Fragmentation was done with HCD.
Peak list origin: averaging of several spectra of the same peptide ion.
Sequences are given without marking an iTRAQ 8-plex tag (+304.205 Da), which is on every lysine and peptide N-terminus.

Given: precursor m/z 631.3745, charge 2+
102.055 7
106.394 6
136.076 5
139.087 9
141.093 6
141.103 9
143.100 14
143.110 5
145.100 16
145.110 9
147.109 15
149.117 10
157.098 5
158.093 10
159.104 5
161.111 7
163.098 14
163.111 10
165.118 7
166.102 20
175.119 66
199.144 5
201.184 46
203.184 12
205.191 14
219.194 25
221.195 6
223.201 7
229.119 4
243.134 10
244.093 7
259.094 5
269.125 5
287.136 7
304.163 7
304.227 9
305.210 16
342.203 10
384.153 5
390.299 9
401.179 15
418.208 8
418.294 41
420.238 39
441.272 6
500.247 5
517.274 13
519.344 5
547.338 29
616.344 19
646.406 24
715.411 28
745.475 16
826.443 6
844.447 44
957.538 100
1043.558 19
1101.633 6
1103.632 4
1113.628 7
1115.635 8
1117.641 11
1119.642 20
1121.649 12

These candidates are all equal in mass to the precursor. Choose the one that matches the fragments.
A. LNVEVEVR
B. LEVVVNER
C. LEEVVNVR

B, sequence LEVVVNER.

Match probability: 0.99
Peak assignments: y1 at 175.119, y7 at 844.447, b1 at 418.294, b2 at 547.338, y6 at 715.411, b3 at 646.406, y5 at 616.344, intact tag at 305.210, b4 at 745.475, y3-NH3 at 401.179, y4 at 517.274, y1-NH3 at 158.093, a1 at 390.299, y3 at 418.208, imm(E) at 102.055, y2 at 304.163, y2-NH3 at 287.136, y7-H2O at 826.443, y4-NH3 at 500.247, a2 at 519.344